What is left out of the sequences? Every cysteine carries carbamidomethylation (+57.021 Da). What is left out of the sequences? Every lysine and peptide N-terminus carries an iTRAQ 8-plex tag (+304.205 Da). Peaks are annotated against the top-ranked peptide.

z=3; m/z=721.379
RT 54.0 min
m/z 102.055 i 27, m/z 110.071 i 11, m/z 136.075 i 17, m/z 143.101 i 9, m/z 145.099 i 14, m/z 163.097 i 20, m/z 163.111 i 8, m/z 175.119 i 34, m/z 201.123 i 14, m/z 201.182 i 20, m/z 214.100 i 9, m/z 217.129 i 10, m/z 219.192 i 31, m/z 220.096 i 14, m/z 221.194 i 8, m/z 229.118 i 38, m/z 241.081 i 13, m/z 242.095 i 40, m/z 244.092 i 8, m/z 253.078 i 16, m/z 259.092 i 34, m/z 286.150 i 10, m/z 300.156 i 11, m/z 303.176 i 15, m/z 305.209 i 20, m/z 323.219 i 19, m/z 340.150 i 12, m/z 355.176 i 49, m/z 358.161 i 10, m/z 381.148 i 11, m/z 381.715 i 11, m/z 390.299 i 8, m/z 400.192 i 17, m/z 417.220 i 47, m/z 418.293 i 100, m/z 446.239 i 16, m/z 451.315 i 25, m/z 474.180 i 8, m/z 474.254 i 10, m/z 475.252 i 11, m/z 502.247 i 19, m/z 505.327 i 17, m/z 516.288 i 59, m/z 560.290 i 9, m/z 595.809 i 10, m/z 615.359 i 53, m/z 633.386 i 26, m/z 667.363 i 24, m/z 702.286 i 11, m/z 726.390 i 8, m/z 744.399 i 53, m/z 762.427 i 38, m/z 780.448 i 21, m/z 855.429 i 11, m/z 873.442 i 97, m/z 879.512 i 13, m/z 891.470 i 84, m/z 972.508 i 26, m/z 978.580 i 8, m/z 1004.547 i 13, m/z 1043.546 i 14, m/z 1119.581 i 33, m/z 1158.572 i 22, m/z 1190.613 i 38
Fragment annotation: 175.12 y1, 303.18 y2, 417.22 y3, 516.29 y4, 615.36 y5, 744.40 y6, 873.44 y7, 972.51 y8, 1043.55 y9, 1158.57 y10, 418.29 b1, 505.33 b2, 633.39 b3, 762.43 b4, 891.47 b5, 1004.55 b6, 1119.58 b7, 1190.61 b8, 286.15 y2-17, 400.19 y3-17, 726.39 y6-18, 855.43 y7-18, 390.30 a1, 201.12 internal-ID-28, 229.12 internal-ID, 241.08 internal-EE-18, 259.09 internal-EE, 300.16 internal-IDA, 340.15 internal-EID-18, 358.16 internal-EID, 474.18 internal-SQEE, 102.06 imm E, 305.21 tag ion
Peptide call: ISQEEIDAVEEVVNQR
Assignment confidence: 99%
Modifications: only the fixed ones; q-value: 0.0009; Protein: Alanyl-tRNA synthetase domain-containing protein 1 (C7M84_002720, A0A3R7PPH2); Residues: 146-161; Measured neutral mass: 2161.115 Da; Order taken from the database: none

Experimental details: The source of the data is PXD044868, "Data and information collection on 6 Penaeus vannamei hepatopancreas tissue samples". Sample organism: Penaeus vannamei. The sample: material: hepatopancreas; treatment: white spot syndrome virus infection; time: 12 h post infection. Digestion enzyme: trypsin. Run on Q Exactive HF.